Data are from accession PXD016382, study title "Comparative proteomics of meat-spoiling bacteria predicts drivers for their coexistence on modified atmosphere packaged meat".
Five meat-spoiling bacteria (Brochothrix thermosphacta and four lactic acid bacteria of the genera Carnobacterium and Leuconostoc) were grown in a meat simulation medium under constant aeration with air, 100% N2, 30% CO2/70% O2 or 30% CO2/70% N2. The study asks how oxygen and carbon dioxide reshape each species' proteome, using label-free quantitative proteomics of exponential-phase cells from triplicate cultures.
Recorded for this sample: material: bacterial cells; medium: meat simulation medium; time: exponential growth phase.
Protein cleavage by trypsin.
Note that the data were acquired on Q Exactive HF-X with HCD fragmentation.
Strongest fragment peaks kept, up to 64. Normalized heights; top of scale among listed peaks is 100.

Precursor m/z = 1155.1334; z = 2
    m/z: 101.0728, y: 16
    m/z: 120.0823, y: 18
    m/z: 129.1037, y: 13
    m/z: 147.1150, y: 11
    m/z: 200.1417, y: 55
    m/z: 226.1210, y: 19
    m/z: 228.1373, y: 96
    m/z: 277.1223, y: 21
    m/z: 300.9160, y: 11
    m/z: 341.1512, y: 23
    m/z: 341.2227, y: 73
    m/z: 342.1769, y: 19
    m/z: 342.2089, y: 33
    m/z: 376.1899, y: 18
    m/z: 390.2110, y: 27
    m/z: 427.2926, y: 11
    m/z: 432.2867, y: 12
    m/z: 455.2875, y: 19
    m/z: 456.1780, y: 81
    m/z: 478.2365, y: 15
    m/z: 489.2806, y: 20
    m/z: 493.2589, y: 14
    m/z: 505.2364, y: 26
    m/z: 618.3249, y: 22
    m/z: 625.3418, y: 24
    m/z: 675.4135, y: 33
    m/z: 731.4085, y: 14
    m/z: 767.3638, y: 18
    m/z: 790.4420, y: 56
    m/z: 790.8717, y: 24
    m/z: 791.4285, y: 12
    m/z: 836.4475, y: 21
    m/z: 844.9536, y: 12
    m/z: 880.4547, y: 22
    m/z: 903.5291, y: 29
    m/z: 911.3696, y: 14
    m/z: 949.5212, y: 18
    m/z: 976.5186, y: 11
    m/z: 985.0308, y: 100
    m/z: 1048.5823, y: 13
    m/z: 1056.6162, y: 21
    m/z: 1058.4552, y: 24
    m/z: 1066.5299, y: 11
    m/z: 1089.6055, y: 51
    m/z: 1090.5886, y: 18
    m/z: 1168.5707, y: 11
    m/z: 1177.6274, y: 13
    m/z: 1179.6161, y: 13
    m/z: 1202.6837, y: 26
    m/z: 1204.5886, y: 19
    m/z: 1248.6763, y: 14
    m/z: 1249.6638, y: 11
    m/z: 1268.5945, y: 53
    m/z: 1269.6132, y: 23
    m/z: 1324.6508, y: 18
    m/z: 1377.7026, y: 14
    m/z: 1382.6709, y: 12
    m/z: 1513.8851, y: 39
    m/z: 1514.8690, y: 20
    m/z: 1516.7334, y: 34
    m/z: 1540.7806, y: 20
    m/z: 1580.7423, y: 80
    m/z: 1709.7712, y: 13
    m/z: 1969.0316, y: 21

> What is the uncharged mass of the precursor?
2308.252 Da, found by subtracting 1.00728 from the m/z and multiplying the difference by 2.

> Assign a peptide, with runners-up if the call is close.
NLIPQDDPTLLWIN(deam)SGVATLK [99%]

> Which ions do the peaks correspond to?
- y1 +K, 147.1150
- y4 +ATL, 432.2867
- y7 +SGV, 675.4135
- y8 +N(deam), 790.4420
- y9 +I, 903.5291
- y10 +W, 1089.6055
- y11 +L, 1202.6837
- y14 +PTL, 1513.8851
- y18^2+, 985.0308
- b2 +NL, 228.1373
- b3 +I, 341.2227
- y1-H2O, 129.1037
- y18-NH3^2+, 976.5186
- a2, 200.1417
- int. PQD, 341.1512
- int. PQDD, 456.1780
- imm Q, 101.0728

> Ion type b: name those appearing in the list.
b2 and b3.

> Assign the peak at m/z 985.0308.
The peak at m/z 985.0308 is the ion y18^2+, which here means the last 18 residues (PQDDPTLLWINSGVATLK), charge 2+.